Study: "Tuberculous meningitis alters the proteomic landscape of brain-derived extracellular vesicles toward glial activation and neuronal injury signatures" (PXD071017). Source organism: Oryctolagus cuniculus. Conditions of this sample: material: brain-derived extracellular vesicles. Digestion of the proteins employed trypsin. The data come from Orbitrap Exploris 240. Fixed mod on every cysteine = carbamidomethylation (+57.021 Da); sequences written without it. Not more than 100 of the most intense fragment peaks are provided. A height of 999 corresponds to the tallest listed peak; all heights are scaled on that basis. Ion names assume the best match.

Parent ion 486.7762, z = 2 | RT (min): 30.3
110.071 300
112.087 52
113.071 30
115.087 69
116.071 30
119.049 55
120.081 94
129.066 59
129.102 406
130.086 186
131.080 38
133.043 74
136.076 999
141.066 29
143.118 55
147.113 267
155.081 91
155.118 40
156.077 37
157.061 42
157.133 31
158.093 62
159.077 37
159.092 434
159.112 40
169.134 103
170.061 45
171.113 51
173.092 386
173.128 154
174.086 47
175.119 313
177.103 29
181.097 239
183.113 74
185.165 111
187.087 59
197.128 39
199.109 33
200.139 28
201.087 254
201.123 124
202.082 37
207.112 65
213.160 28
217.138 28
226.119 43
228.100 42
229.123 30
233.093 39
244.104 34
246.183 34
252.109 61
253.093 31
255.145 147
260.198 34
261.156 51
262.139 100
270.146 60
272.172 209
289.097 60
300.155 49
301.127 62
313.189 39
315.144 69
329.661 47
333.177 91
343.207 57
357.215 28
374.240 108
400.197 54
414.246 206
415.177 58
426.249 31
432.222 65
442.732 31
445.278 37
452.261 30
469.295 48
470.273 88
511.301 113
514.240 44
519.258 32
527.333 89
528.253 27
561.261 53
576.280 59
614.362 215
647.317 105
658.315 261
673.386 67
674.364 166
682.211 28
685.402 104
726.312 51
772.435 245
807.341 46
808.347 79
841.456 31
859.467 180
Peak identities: 175.119 (y(1) +R); 272.172 (y(2) +P); 343.207 (y(3) +A); 414.246 (y(4) +A); 527.333 (y(5) +I); 614.362 (y(6) +S); 685.402 (y(7) +A); 772.435 (y(8) +S); 859.467 (y(9) +S); 201.123 (b(2) +LS); 158.093 (y(1)-NH3); 255.145 (y(2)-NH3); 841.456 (y(9)-H2O); 183.113 (b(2)-H2O); 270.146 (b(3)-H2O); 173.128 (a(2)); 112.087 (immonium R-NH3)
Likeliest peptide: LSSASIAAPR, very high
Modified residues: none
Elemental formula: C41H73N13O14
Calculated mass: 971.5400 Da
Share of listed intensity explained: 23%
Backbone bonds with an ion: 9 of 9
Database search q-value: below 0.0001
Protein: Neurocan (NCAN, G1U0U6)
Location: 87-96
Residues whose order the peaks leave open: none
Likely also present: YCAGWADK (2+), giving 147.113 (y(1)); 262.139 (y(2)); 333.177 (y(3)); 519.258 (y(4)); 576.280 (y(5)); 647.317 (y(6)); 807.341 (y(7))